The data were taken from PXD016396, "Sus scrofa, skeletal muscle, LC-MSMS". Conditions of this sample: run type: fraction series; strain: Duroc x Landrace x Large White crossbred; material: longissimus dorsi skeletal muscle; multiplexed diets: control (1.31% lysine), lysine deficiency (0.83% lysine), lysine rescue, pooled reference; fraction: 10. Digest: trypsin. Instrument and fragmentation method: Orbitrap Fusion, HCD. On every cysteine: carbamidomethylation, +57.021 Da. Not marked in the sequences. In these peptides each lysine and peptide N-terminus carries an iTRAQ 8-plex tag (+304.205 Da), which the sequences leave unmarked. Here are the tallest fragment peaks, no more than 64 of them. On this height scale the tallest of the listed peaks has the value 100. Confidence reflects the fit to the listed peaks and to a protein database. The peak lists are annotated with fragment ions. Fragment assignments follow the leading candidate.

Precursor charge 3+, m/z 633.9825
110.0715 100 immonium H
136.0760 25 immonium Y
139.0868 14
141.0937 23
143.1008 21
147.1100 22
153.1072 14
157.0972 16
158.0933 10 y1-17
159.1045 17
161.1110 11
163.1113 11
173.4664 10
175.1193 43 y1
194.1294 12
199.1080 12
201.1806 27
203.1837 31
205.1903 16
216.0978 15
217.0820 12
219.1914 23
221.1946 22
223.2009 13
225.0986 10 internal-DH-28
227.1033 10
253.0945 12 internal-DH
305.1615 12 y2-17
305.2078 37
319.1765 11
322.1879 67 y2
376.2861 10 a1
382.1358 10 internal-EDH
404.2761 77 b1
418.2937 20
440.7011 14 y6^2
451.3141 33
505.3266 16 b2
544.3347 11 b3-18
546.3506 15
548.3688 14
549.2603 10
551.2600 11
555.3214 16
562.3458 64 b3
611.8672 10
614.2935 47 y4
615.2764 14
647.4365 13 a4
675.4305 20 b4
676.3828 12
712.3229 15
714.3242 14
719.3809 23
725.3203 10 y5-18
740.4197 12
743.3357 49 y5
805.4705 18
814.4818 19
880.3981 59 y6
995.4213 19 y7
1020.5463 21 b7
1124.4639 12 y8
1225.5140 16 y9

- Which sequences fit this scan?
  VTGLTEDHEYEFR [firm]

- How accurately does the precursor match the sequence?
  Theory gives m/z 633.9845; the error is then -3.2 ppm.

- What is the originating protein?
  Titin (A0A480SN35), residues 18655 to 18667; the same sequence is also encoded elsewhere (other genes: 19).

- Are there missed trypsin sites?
  None were missed.

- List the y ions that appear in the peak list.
  y1, y2, y4, y5, y6, y7, y8 and y9.